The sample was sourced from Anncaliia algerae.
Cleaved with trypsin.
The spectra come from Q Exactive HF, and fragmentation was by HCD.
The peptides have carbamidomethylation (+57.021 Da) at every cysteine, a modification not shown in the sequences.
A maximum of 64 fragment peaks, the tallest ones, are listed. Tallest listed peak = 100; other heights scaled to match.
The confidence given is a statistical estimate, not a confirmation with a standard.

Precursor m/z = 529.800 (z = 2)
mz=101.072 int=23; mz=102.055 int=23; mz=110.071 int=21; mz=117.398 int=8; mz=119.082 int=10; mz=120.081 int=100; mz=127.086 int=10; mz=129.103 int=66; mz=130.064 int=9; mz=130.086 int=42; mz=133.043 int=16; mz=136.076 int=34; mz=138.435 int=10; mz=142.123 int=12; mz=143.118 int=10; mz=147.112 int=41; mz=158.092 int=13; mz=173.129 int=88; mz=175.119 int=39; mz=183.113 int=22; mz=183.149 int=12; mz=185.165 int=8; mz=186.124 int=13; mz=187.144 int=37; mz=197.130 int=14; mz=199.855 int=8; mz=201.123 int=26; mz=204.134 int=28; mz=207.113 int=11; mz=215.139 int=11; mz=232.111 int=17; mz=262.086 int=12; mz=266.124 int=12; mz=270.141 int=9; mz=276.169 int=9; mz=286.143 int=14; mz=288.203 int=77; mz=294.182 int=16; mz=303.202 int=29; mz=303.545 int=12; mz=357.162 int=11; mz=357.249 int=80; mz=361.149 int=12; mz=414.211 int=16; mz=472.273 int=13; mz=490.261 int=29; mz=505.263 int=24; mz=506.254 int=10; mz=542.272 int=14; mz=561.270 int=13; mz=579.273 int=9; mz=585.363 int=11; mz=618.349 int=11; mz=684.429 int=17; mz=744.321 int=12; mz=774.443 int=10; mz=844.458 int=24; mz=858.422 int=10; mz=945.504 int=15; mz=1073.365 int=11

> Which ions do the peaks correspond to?
129.103 -> y1-H2O; 130.086 -> y1-NH3; 133.043 -> Imm-C(cam); 147.112 -> y1; 187.144 -> a2; 197.130 -> b2-H2O; 215.139 -> b2; 357.162 -> b3-H2O; 357.249 -> y3; 472.273 -> y4; 585.363 -> y5; 684.429 -> y6; 844.458 -> y7; 945.504 -> y8

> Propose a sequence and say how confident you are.
ITCVLDPIK, 0.99

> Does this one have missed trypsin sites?
No missed sites.

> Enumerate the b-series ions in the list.
b2.

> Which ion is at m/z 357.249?
What appears at m/z 357.249 is y3, namely the last 3 residues (PIK), charge 1+.